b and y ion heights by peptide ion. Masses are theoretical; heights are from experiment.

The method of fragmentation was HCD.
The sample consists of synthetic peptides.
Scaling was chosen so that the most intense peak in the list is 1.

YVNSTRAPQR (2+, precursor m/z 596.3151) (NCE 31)
175.12 : 1.00 (y1)
263.14 : 0.52 (b2)
364.71 : 0.06 (y6++)
377.18 : 0.21 (b3)
400.23 : 0.36 (y3)
408.23 : 0.06 (y7++)
465.25 : 0.23 (y8++)
471.27 : 0.39 (y4)
514.78 : 0.05 (y9++)
721.36 : 0.25 (b6)
792.40 : 0.21 (b7)
929.49 : 0.04 (y8)
1017.51 : 0.88 (b9)

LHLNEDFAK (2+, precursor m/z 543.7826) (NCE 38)
147.11 : 0.94 (y1)
218.15 : 0.26 (y2)
251.15 : 1.00 (b2)
364.23 : 0.18 (b3)
365.22 : 0.20 (y3)
480.25 : 0.12 (y4)
487.24 : 0.36 (y8++)
722.35 : 0.13 (b6)
723.33 : 0.23 (y6)
836.41 : 0.49 (y7)
973.47 : 0.11 (y8)

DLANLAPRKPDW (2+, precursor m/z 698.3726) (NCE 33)
205.10 : 0.05 (y1)
229.12 : 1.00 (b2)
300.16 : 0.45 (b3)
320.12 : 0.06 (y2)
399.72 : 0.06 (y6++)
414.20 : 0.48 (b4)
417.18 : 0.21 (y3)
435.24 : 0.11 (y7++)
491.78 : 0.11 (y8++)
527.28 : 0.27 (b5)
538.81 : 0.04 (b10++)
545.27 : 0.06 (y4)
548.80 : 0.22 (y9++)
584.32 : 0.46 (y10++)
596.33 : 0.19 (b11++)
598.32 : 0.06 (b6)
640.86 : 0.11 (y11++)
701.37 : 0.05 (y5)
798.43 : 0.99 (y6)
851.47 : 0.05 (b8)
869.46 : 0.76 (y7)
979.57 : 0.13 (b9)
982.55 : 0.26 (y8)
1096.59 : 0.25 (y9)
1167.63 : 0.16 (y10)
1191.65 : 0.01 (b11)

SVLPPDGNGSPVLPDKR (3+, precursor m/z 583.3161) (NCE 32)
175.12 : 0.11 (y1)
187.11 : 0.33 (b2)
258.15 : 0.10 (y4++)
300.19 : 0.06 (b3)
303.21 : 0.45 (y2)
314.69 : 0.03 (y5++)
412.75 : 0.09 (y7++)
515.29 : 0.34 (y4)
570.31 : 0.03 (y11++)
628.38 : 0.13 (y5)
676.35 : 0.31 (y13++)
724.88 : 1.00 (y14++)
727.45 : 0.03 (y6)
781.42 : 0.05 (y15++)
824.50 : 0.14 (y7)
1139.62 : 0.02 (y11)
1351.70 : 0.03 (y13)

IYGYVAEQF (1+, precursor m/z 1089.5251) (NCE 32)
166.09 : 0.08 (y1)
277.15 : 0.52 (b2)
294.14 : 0.21 (y2)
334.18 : 1.00 (b3)
423.19 : 0.04 (y3)
497.24 : 0.20 (b4)
593.29 : 0.04 (y5)
596.31 : 0.03 (b5)

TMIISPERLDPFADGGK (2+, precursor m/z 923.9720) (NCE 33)
147.11 : 0.12 (y1)
204.13 : 0.14 (y2)
233.10 : 0.89 (b2)
261.16 : 0.68 (y3)
346.18 : 0.52 (b3)
376.18 : 0.32 (y4)
447.22 : 0.23 (y5)
459.26 : 0.04 (b4)
546.30 : 0.03 (b5)
594.29 : 0.09 (y6)
651.33 : 0.08 (y12++)
691.34 : 0.97 (y7)
694.84 : 0.18 (y13++)
751.39 : 0.12 (y14++)
806.37 : 0.05 (y8)
807.93 : 0.20 (y15++)
873.45 : 0.06 (y16++)
919.45 : 0.02 (y9)
928.49 : 0.04 (b8)
1075.55 : 0.04 (y10)
1156.60 : 1.00 (b10)
1204.60 : 0.01 (y11)
1301.65 : 0.25 (y12)
1388.68 : 0.29 (y13)
1400.72 : 0.07 (b12)
1471.76 : 0.08 (b13)
1501.76 : 0.14 (y14)
1586.79 : 0.16 (b14)
1614.85 : 0.04 (y15)
1643.81 : 0.03 (b15)
1700.83 : 0.03 (b16)